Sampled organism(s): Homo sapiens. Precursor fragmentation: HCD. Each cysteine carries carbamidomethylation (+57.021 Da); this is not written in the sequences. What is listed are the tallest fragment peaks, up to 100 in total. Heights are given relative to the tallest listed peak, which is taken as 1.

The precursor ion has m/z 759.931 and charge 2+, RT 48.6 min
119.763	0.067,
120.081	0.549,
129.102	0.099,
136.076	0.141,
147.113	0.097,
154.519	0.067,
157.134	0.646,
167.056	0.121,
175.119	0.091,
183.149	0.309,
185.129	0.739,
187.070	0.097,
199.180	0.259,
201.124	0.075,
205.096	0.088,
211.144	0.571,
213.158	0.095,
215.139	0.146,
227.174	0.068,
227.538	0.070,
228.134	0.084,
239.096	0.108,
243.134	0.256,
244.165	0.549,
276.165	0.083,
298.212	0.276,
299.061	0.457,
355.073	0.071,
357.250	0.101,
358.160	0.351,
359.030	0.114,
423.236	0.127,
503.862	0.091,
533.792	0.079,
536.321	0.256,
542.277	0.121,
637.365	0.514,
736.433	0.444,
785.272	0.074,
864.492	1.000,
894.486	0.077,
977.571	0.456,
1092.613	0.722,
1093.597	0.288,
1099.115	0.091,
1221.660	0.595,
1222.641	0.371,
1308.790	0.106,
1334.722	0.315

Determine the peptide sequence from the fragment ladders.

The neutral mass of the precursor (m/z 759.931, 2+) is 1517.847 Da.

Series: y; read from: C-terminus; start: water plus a proton (19.018):
y1 175.119: +156.101 = R
y2 276.165: +101.046 = T
y3 423.236: +147.071 = F
y4 536.321: +113.085 = L/I
y5 637.365: +101.044 = T
y6 736.433: +99.068 = V
y7 864.492: +128.059 = Q
y8 977.571: +113.079 = L/I
y9 1092.613: +115.042 = D
y10 1221.660: +129.047 = E
The whole peptide (MH+) lies 297.19 above the last y ion, matching unidentified residues

With a proton (1.007) as the starting point, the b ladder from the N-terminus reads:
b2 185.129: +184.122 = a gap consistent with A + L/I
b3 298.212: +113.083 = L/I
b5 542.277: +244.065 = a gap consistent with D + E

So far the sequence reads [gap 184.122]LEDLQVTLFTR, with masses in place of the unread parts. L stands for leucine or isoleucine, which have the same mass.

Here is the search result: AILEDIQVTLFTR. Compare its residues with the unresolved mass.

- AI: calculated 184.121, observed 184.122
Its calculated mass is 1517.845 Da, and the precursor gives 1517.847.

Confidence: 99%
Peak assignments:
imm. F 120.081
a2 157.134
y1 175.119
b2 185.129
internal-IL-28 199.180
internal-VT 201.124
internal-TL 215.139
internal-IL 227.174
internal-QV 228.134
internal-LE 243.134
y2 276.165
b3 298.212
internal-LED 358.160
y3 423.236
y4 536.321
b5 542.277
y5 637.365
y6 736.433
y7 864.492
y8 977.571
y9 1092.613
y10 1221.660
y11 1334.722